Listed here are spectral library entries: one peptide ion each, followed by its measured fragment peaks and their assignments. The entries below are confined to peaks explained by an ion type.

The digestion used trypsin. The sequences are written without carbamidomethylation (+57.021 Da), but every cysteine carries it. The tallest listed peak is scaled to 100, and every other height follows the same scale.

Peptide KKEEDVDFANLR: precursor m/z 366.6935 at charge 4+
120.080	40	immonium F
158.091	5	y_1-NH3+
175.118	7	y_1+
187.106	3	int(DV-CO)
215.104	3	int(DV)
258.146	3	b_4++
288.203	24	y_2+
354.845	8	b_9+++
362.435	5	precursor-NH3++++
385.220	39	y_3-NH3+
386.243	3	b_3+
402.248	100	y_3+
414.194	3	b_7-NH3++
422.707	33	b_7++
456.255	9	y_4-NH3+
473.284	13	y_4+
515.287	3	b_4+
588.781	3	b_10++
595.272	3	y_10-H2O++
630.307	10	b_5+
729.379	5	b_6+
826.382	4	b_7-H2O+
844.406	12	b_7+
991.478	61	b_8+
1034.523	3	a_9+
1062.507	6	b_9+
P(correct): 99%

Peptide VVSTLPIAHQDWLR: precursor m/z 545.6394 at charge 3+
110.070	2	immonium H
171.146	25	a_2+
175.117	3	y_1+
189.087	2	int(ST)
199.142	15	b_2+
286.179	2	b_3+
288.200	1	y_2+
350.183	1	y_5-H2O++
369.210	2	b_4-H2O+
419.241	1	int(PIAH)
427.721	2	y_6++
452.189	2	int(AHQD)
474.280	14	y_3+
482.303	1	b_5-H2O+
500.308	2	b_5+
539.634	4	precursor-H2O+++
589.315	5	y_4+
624.849	6	y_10++
717.368	12	y_5+
854.440	17	y_6+
908.431	1	y_7-NH3+
925.468	27	y_7+
1038.549	6	y_8+
1118.580	2	y_9-NH3+
1135.602	79	y_9+
1349.743	5	y_11+
1418.777	2	y_12-H2O+
1436.771	100	y_12+
1535.845	7	y_13+
P(correct): 99%

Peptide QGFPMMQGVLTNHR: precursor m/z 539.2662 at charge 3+
104.053	22	immonium M
120.078	41	immonium F
168.080	19	b_2-H2O+
175.120	19	y_1+
229.102	33	int(PM)
285.158	18	int(QGV)
312.175	15	y_2+
315.144	91	b_3-H2O+
333.159	50	b_3+
413.182	28	b_4-NH3+
426.216	36	y_3+
527.267	46	y_4+
533.272	100	precursor-H2O+++
533.596	63	precursor-NH3+++
543.242	32	b_5-H2O+
561.251	27	b_5+
593.795	27	y_10++
640.363	91	y_5+
642.309	23	y_11++
644.285	27	int(PMMQGV)
739.407	27	y_6+
779.407	18	y_7-NH3+
859.358	45	b_8-H2O+
906.499	9	y_8-H2O+
924.513	27	y_8+
1038.502	13	y_9-NH3+
1055.542	50	y_9+
1071.530	10	b_10-H2O+
P(correct): 99%

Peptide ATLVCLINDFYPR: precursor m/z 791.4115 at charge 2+
173.091	8	b_2+
175.122	6	y_1+
246.126	19	int(CL-CO)
255.142	21	y_2-NH3+
268.164	48	b_3-H2O+
274.119	13	int(CL)
286.171	16	b_3+
343.160	6	int(IND)
357.250	12	a_4+
377.145	11	int(NDF)
385.241	16	b_4+
435.242	16	y_3+
582.302	37	y_4+
640.337	7	b_6-H2O+
658.352	16	b_6+
680.307	5	y_5-NH3+
697.327	12	y_5+
753.425	6	b_7-H2O+
771.448	10	b_7+
811.380	46	y_6+
924.451	45	y_7+
1037.554	54	y_8+
1147.568	6	b_10+
1180.538	15	y_9-NH3+
1197.573	100	y_9+
1296.625	18	y_10+
1310.649	8	b_11+
1409.732	12	y_11+
1581.807	19	precursor+
P(correct): 99%